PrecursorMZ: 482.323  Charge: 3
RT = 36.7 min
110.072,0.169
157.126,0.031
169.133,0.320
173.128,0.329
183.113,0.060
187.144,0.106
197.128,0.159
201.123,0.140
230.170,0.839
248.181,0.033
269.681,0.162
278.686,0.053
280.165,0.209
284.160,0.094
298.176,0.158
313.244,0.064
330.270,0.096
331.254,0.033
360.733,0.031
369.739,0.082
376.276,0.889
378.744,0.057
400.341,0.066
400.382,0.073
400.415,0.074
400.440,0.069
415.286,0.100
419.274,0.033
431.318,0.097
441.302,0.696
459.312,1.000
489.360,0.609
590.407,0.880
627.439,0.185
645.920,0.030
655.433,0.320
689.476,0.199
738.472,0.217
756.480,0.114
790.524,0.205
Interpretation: K[TMT6plex]TPVTVTLK[TMT6plex] - very likely, 90%; else [TMT6plex]-KTPVTVTLK[TMT6plex] - long shot, 10%
Localization is not certain.
Elemental formula: C61[13C]8H123N13[15N]2O17
Calculated monoisotopic mass: 1443.9430 Da
Explained intensity: 89%
Species: Rattus norvegicus
Order not fixed by the main ion series: K1-T2
What each peak is for the first candidate: 459.312 = b2, 376.276 = y1, 590.407 = y3, 230.170 = whole tag, 441.302 = b2-18, 489.360 = y2, 173.128 = int(VT-28), 169.133 = int(PV-28), 655.433 = b4, 738.472 = b5-18, 280.165 = int(TPV-18), 790.524 = y5, 689.476 = y4, 627.439 = a4, 269.681 = b3-18(2+), 197.128 = int(PV), 298.176 = int(TPV), 201.123 = int(VT), 756.480 = b5, 431.318 = a2, 330.270 = a1, 369.739 = b5-18(2+), 183.113 = int(VT-18), 378.744 = b5(2+), 278.686 = b3(2+), 419.274 = b6-18(2+)

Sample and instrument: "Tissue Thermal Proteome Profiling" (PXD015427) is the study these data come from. The sample comes from Rattus norvegicus. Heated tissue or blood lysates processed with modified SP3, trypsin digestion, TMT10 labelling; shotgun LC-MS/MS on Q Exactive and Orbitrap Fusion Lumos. Digestion: trypsin. Fragmentation was done with HCD.